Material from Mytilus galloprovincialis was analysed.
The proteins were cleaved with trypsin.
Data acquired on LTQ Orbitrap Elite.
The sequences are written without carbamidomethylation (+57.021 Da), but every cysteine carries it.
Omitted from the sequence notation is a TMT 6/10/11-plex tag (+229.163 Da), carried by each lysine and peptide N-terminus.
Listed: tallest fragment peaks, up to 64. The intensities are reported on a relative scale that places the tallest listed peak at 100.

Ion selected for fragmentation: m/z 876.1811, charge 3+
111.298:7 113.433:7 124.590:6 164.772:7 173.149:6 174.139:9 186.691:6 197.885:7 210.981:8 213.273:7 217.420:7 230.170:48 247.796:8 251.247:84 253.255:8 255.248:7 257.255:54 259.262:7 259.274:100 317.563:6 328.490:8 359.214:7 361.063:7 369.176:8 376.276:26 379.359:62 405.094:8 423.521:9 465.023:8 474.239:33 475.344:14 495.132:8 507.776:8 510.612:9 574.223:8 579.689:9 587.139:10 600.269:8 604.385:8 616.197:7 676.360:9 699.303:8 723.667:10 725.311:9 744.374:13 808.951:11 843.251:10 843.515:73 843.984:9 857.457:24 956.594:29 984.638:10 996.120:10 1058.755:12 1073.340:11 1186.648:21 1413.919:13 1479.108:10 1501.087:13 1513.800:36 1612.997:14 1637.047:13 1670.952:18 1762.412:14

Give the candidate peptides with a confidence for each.
EDVGNLILKDDLPAAEVK (prob. 99%)

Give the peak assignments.
y1 376.28, y2 475.34, y3 604.39, y6 843.52, y7 956.59, y9 1186.65, b1 359.21, b2 474.24, b5 744.37, b6 857.46, b11 1670.95, PAAE internal 369.18, intact tag 230.17

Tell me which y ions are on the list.
y1, y2, y3, y6, y7 and y9.

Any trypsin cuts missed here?
Missed cleavages: 1; C-terminal to K9.

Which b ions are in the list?
b1, b2, b5, b6 and b11.